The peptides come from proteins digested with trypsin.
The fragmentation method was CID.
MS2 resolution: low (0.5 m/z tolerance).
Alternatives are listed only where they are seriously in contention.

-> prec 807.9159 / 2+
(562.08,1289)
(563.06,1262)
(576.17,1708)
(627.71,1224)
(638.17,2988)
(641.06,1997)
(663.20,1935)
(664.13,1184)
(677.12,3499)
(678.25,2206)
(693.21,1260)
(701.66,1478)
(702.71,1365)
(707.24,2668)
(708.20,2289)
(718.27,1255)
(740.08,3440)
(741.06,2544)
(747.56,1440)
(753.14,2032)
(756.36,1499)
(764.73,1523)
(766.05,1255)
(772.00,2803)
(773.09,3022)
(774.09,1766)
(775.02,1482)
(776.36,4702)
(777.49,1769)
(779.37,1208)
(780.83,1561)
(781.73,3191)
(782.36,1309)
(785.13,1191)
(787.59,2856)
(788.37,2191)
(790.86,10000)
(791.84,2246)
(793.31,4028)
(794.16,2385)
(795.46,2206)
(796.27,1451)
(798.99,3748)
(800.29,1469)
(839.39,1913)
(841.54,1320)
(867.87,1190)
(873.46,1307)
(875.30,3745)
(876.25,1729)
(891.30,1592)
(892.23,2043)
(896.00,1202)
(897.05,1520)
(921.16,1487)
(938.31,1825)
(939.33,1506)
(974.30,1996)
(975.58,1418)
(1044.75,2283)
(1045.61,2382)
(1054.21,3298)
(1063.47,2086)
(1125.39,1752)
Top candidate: DSPLDVIVVN(+0.98)DSGGVK (25%) or none of these (75%)
Precursor neutral mass: 1613.817 Da
Identified fragments: 776.36: y8, 798.99: prec-H2O²⁺, 875.30: y9, 677.12: y7, 740.08: b7, 839.39: b8, 938.31: b9, 777.49: y8 isotope, 876.25: y9 isotope, 562.08: y6